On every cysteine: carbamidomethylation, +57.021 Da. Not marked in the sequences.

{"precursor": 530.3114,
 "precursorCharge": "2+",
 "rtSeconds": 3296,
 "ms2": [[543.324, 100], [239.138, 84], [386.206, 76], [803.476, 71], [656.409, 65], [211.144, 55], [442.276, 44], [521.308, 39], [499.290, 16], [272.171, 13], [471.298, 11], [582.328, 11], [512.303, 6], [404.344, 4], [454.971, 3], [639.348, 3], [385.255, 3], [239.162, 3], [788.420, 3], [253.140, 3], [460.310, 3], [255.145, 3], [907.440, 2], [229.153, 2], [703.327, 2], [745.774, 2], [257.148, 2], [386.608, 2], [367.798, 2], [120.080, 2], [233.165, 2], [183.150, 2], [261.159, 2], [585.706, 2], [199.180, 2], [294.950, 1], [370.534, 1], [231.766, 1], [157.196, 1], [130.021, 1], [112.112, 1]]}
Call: [+42.0106]-TLFITGLPR - confident, 99%
Modified residues: acetylation on the N-terminus; Monoisotopic mass: 1058.6124 Da; Bonds covered: 6 of 8; Protein match: Mechanosensitive cation channel TMEM63A (TMEM63A, O94886); Protein positions: 229-237; Taxon: Homo sapiens; Order not fixed by the main ion series: T1-L2, P8-R9
Fragment matches: 120.08 = imm(F), 183.15 = int. LP-CO, 211.14 = int. LP, 229.15 = a2, 233.17 = int. LF-CO, 239.14 = b2-H2O, 255.15 = y2-NH3, 257.15 = b2, 261.16 = int. LF, 272.17 = y2, 385.26 = y3, 386.21 = b3-H2O, 442.28 = y4, 499.29 = b4-H2O, 521.31 = p-H2O²⁺, 543.32 = y5, 656.41 = y6, 803.48 = y7

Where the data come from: The sample was prepared from Homo sapiens. Digested with trypsin. Ions fragmented via HCD.